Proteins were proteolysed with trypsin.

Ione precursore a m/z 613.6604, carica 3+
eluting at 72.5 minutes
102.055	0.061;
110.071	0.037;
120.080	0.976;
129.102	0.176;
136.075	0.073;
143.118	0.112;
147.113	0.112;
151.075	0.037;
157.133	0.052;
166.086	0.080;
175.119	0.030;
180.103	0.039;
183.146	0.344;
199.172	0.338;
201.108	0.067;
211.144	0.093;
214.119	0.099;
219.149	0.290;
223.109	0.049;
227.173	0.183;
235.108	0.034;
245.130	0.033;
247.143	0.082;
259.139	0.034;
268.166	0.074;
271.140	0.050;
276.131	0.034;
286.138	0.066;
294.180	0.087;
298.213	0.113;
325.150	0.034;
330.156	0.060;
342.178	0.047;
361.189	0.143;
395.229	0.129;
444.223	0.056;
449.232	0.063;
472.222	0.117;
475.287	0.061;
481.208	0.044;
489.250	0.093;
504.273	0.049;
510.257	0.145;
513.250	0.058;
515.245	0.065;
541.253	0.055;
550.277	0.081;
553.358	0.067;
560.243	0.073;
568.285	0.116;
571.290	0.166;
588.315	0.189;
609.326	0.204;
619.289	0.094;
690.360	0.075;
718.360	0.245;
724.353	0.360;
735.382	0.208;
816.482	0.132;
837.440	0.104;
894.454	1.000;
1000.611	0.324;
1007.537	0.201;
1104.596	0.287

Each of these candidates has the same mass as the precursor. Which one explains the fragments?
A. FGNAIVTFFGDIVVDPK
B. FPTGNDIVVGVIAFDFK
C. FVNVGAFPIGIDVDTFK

C; FVNVGAFPIGIDVDTFK. For the b and y ions, the match counts are 2 for A, 3 for B and 16 for C.

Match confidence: high
Matched peaks:
* 120.08 = immonium F
* 129.10 = y1-H2O
* 147.11 = y1
* 211.14 = internal PI
* 214.12 = internal VN
* 219.15 = a2
* 245.13 = internal FP
* 247.14 = b2
* 268.17 = internal PIG
* 271.14 = internal NVG
* 286.14 = internal GID
* 294.18 = y2
* 342.18 = internal NVGA
* 361.19 = b3
* 395.23 = y3
* 504.27 = y9++
* 510.26 = y4
* 571.29 = b6-NH3
* 588.32 = b6
* 609.33 = y5
* 690.36 = y13++
* 718.36 = b7-NH3
* 724.35 = y6
* 735.38 = b7
* 837.44 = y7
* 894.45 = y8
* 1007.54 = y9
* 1104.60 = y10